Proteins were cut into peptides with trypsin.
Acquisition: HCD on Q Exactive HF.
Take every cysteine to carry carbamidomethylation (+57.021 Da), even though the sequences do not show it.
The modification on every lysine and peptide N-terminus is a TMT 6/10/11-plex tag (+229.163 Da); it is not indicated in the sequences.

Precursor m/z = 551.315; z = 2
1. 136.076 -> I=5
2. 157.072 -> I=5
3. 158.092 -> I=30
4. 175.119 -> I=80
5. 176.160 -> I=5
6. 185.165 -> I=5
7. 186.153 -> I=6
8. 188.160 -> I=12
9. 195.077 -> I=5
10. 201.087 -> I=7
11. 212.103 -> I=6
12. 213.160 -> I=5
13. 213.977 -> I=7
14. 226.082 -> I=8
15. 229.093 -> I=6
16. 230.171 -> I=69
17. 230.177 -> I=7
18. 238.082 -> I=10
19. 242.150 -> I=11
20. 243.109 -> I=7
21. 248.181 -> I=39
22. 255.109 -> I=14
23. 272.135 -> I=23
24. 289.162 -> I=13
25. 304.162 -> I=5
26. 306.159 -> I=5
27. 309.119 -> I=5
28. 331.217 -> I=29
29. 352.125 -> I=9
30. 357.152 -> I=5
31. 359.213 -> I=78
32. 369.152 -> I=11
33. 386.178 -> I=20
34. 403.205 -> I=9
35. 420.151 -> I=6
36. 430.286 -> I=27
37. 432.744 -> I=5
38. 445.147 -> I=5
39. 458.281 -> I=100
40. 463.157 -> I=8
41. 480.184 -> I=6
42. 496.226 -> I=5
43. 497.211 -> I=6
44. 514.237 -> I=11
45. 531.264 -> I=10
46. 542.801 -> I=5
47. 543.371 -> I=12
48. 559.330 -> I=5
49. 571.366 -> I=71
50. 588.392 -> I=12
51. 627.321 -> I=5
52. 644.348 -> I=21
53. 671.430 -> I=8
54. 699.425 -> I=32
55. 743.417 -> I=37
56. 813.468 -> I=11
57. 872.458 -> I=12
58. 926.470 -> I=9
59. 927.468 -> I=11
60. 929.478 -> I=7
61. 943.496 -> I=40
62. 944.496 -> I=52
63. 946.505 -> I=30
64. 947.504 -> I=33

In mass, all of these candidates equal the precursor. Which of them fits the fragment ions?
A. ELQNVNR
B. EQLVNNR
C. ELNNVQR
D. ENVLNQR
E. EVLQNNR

Option E: EVLQNNR. Matched b and y ions: 5 for A, 7 for B, 3 for C, 3 for D and 11 for E.

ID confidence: near certain
Peak identities:
- 175.12: y(1)
- 289.16: y(2)
- 403.21: y(3)
- 531.26: y(4)
- 644.35: y(5)
- 743.42: y(6)
- 359.21: b(1)
- 458.28: b(2)
- 571.37: b(3)
- 699.43: b(4)
- 813.47: b(5)
- 158.09: y(1)-NH3
- 272.14: y(2)-NH3
- 386.18: y(3)-NH3
- 514.24: y(4)-NH3
- 627.32: y(5)-NH3
- 331.22: a(1)
- 430.29: a(2)
- 543.37: a(3)
- 671.43: a(4)
- 542.80: prec-NH3++
- 185.17: VL-CO internal
- 213.16: VL internal
- 229.09: NN internal
- 242.15: LQ internal
- 243.11: QN internal
- 357.15: QNN internal
- 230.17: cleaved tag